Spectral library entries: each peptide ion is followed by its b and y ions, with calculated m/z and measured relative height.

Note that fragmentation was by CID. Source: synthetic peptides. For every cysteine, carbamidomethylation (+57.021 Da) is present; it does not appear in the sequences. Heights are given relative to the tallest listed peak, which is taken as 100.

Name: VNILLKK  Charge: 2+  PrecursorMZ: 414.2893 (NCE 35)
147.113  15 [y1+]
214.119  78 [b2+]
275.208  9 [y2+]
307.734  3 [y5++]
327.203  34 [b3+]
341.237  6 [b6++]
364.755  37 [y6++]
388.292  28 [y3+]
440.287  13 [b4+]
501.376  79 [y4+]
553.371  15 [b5+]
614.460  100 [y5+]
681.466  4 [b6+]
728.503  32 [y6+]

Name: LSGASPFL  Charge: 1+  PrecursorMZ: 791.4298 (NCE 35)
279.170  9 [y2+]
376.223  100 [y3+]
416.214  11 [b5+]
463.255  27 [y4+]
513.267  3 [b6+]
534.292  1 [y5+]
591.314  7 [y6+]
660.335  35 [b7+]
678.346  15 [y7+]

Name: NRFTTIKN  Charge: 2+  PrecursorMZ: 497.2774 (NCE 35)
261.156  11 [y2+]
271.151  2 [b2+]
374.240  4 [y3+]
418.220  2 [b3+]
431.251  4 [b7++]
440.256  21 [y7++]
475.287  9 [y4+]
519.267  5 [b4+]
576.335  2 [y5+]
620.315  13 [b5+]
723.404  2 [y6+]
733.399  100 [b6+]
861.494  18 [b7+]

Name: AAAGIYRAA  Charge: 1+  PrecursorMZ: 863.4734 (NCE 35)
271.140  3 [b4+]
317.193  2 [y3+]
384.224  13 [b5+]
480.257  6 [y4+]
547.287  7 [b6+]
593.341  4 [y5+]
650.362  10 [y6+]
703.389  100 [b7+]
721.399  14 [y7+]
774.426  35 [b8+]
792.436  64 [y8+]

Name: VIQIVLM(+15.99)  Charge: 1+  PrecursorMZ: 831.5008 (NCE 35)
279.137  3 [y2+]
341.218  27 [b3+]
378.206  7 [y3+]
454.302  42 [b4+]
491.290  7 [y4+]
553.371  100 [b5+]
619.348  10 [y5+]
666.455  91 [b6+]

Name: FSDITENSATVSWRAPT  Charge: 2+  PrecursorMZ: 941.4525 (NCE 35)
288.155  2 [y3+]
350.135  2 [b3+]
444.257  18 [y4+]
463.219  2 [b4+]
564.266  1 [b5+]
630.336  20 [y5+]
693.309  3 [b6+]
710.347  1 [y13++]
717.368  100 [y6+]
766.889  2 [y14++]
797.878  3 [b14++]
807.352  4 [b7+]
816.436  18 [y7+]
824.402  13 [y15++]
833.397  14 [b15++]
867.918  2 [y16++]
881.923  13 [b16++]
894.384  4 [b8+]
917.484  18 [y8+]
965.421  4 [b9+]
988.521  10 [y9+]
1066.469  5 [b10+]
1075.553  9 [y10+]
1165.537  14 [b11+]
1189.596  9 [y11+]
1252.569  4 [b12+]
1318.639  5 [y12+]
1419.686  8 [y13+]
1438.649  4 [b13+]
1594.750  8 [b14+]
1665.787  15 [b15+]

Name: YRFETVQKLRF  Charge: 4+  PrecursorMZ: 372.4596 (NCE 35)
166.086  100 [y1+]
297.852  9 [y7+++]
298.645  36 [b4++]
320.172  27 [b2+]
322.187  9 [y2+]
340.866  9 [y8+++]
346.216  18 [y5++]
349.169  18 [b5++]
351.522  18 [b8+++]
389.889  14 [y9+++]
395.750  23 [y6++]
435.271  9 [y3+]
441.251  9 [b10+++]
441.923  50 [y10+++]
446.274  82 [y7++]
462.732  14 [b7++]
467.240  68 [b3+]
510.795  9 [y8++]
584.330  5 [y9++]
596.283  5 [b4+]

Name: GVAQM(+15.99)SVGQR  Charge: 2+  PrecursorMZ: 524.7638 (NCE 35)
157.097  2 [b2+]
175.119  9 [y1+]
228.134  5 [b3+]
303.178  7 [y2+]
347.171  3 [y6++]
356.193  4 [b4+]
360.199  52 [y3+]
411.200  22 [y7++]
446.719  100 [y8++]
459.267  14 [y4+]
496.253  4 [y9++]
503.228  23 [b5+]
546.299  29 [y5+]
590.260  13 [b6+]
689.329  20 [b7+]
693.335  34 [y6+]
746.350  4 [b8+]
821.393  12 [y7+]
874.409  10 [b9+]
892.431  12 [y8+]

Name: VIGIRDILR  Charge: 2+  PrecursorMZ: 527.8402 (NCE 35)
175.119  35 [y1+]
213.160  7 [b2+]
270.181  5 [b3+]
288.203  6 [y2+]
327.700  3 [b6++]
336.711  1 [y5++]
383.265  4 [b4+]
384.242  11 [b7++]
393.253  5 [y6++]
401.287  88 [y3+]
421.764  13 [y7++]
478.306  10 [y8++]
516.314  23 [y4+]
539.366  7 [b5+]
654.393  100 [b6+]
672.415  2 [y5+]
767.477  11 [b7+]
785.499  1 [y6+]
842.521  4 [y7+]
880.561  44 [b8+]

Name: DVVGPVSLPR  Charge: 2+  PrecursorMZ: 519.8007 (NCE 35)
175.119  2 [y1+]
215.103  23 [b2+]
272.172  12 [y2+]
314.171  17 [b3+]
334.708  21 [y6++]
363.219  4 [y7++]
371.193  16 [b4+]
385.256  9 [y3+]
412.753  100 [y8++]
462.287  1 [y9++]
468.245  1 [b5+]
472.288  12 [y4+]
567.314  4 [b6+]
571.356  1 [y5+]
654.346  5 [b7+]
668.409  34 [y6+]
725.430  62 [y7+]
767.430  5 [b8+]
824.499  22 [y8+]

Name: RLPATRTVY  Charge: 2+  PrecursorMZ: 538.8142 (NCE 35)
182.081  13 [y1+]
269.653  12 [y4++]
270.192  17 [b2+]
281.150  4 [y2+]
348.219  43 [b6++]
367.245  5 [b3+]
398.743  41 [b7++]
404.222  17 [y7++]
438.282  9 [b4+]
448.277  79 [b8++]
460.764  3 [y8++]
639.346  5 [y5+]
695.431  2 [b6+]
710.383  6 [y6+]
807.436  100 [y7+]
895.547  3 [b8+]
920.520  45 [y8+]

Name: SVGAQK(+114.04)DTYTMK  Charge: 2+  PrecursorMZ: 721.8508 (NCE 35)
244.129  2 [b3+]
278.153  3 [y2+]
315.166  2 [b4+]
379.201  9 [y3+]
443.225  2 [b5+]
542.264  8 [y4+]
564.771  8 [y8++]
583.278  1 [b10++]
600.290  15 [y9++]
628.801  100 [y10++]
643.312  15 [y5+]
678.335  4 [y11++]
685.363  7 [b6+]
758.339  18 [y6+]
800.390  8 [b7+]
901.437  3 [b8+]
1000.477  22 [y7+]
1064.501  6 [b9+]
1128.535  8 [y8+]
1165.548  3 [b10+]
1199.573  1 [y9+]
1256.594  9 [y10+]
1296.589  4 [b11+]

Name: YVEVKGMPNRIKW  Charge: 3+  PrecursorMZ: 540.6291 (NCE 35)
205.097  8 [y1+]
263.139  16 [b2+]
333.192  3 [y2+]
392.182  10 [b3+]
404.207  3 [b7++]
407.240  14 [y6++]
446.276  1 [y3+]
452.733  1 [b8++]
472.760  3 [y7++]
491.250  6 [b4+]
501.271  17 [y8++]
565.319  30 [y9++]
587.805  3 [b10++]
602.377  1 [y4+]
614.853  30 [y10++]
619.345  2 [b5+]
644.348  4 [b11++]
676.366  2 [b6+]
679.374  100 [y11++]
708.395  77 [b12++]
716.420  3 [y5+]
728.908  19 [y12++]
807.407  4 [b7+]
813.473  17 [y6+]
944.513  1 [y7+]
1001.535  7 [y8+]